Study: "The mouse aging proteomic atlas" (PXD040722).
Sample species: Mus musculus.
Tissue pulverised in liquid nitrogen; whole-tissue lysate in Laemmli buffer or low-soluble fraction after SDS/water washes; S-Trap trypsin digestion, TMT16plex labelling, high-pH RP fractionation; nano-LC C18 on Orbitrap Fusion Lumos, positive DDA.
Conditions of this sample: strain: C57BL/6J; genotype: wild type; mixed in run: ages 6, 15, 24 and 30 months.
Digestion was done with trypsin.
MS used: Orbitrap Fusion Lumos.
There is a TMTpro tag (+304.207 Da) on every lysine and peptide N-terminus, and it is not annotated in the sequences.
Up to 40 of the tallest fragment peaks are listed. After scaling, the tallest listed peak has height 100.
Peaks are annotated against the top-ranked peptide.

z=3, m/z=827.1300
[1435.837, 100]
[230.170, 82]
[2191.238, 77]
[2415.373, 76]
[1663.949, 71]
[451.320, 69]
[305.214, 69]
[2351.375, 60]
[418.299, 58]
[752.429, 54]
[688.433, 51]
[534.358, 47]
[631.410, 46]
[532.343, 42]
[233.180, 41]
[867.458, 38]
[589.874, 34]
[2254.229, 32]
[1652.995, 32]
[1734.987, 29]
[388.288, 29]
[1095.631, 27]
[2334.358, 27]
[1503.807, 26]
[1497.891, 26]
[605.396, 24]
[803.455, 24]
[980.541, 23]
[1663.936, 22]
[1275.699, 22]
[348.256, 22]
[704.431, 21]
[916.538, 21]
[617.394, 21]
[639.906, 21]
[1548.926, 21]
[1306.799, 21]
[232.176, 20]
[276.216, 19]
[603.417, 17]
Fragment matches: whole tag = 305.214, b1 = 418.299, y1 = 451.320, b2 = 532.343, y2-CH4SO = 534.358, a3 = 603.417, b3 = 631.410, y4-CH4SO = 752.429, y5-CH4SO = 867.458, y6-CH4SO = 980.541, b6 = 1306.799, b7 = 1435.837, b8 = 1548.926, b9 = 1663.949, b10 = 1734.987
Proposed peptide: LNVKNEELDAM[+15.9949]M[+15.9949]K (confidence 99%)
PTMs: oxidation on M11 and oxidation on M12
Elemental formula: C88[13C]21H186N20[15N]6O33S2
Monoisotopic mass: 2478.3644 Da
Mass error: +1.5 ppm
Intensity explained: 45%
Cleavages seen: 9 of 12
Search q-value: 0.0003
Precursor neutral mass: 2478.368 Da